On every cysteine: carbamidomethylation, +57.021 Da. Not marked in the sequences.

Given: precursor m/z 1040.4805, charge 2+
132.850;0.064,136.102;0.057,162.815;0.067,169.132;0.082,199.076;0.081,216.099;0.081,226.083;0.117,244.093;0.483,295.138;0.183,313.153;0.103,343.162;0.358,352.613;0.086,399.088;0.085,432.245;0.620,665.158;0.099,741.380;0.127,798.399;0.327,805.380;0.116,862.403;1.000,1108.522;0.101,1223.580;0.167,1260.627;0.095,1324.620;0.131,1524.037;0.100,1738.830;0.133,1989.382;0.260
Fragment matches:
a2	216.10
b2-H2O	226.08
b2	244.09
internal PSQ	313.15
b3	343.16
y4	432.25
y7-CH4SO	741.38
y8-CH4SO	798.40
y7	805.38
y8	862.40
y10	1108.52
y11	1223.58
y12	1324.62
Assignment: QDVPSQTTDFVGPM[Oxidation]EPTSK [very likely, 90%]
PTMs: oxidation on M14
Formula: C88H138N22O34S
Error: -0.1 ppm
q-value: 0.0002
Observed mass: 2078.946 Da

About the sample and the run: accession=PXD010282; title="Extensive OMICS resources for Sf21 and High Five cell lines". The study covers Spodoptera frugiperda and Trichoplusia ni. Sample details: strain: High Five; material: cells; extract: tryptic peptides, high pH reversed-phase prefractionated; method: MaxQuant Andromeda peak list, HCD FTMS. Protease for the digest: trypsin. Processing: isotope clusters collapsed and converted to charge 1; other peaks left as measured.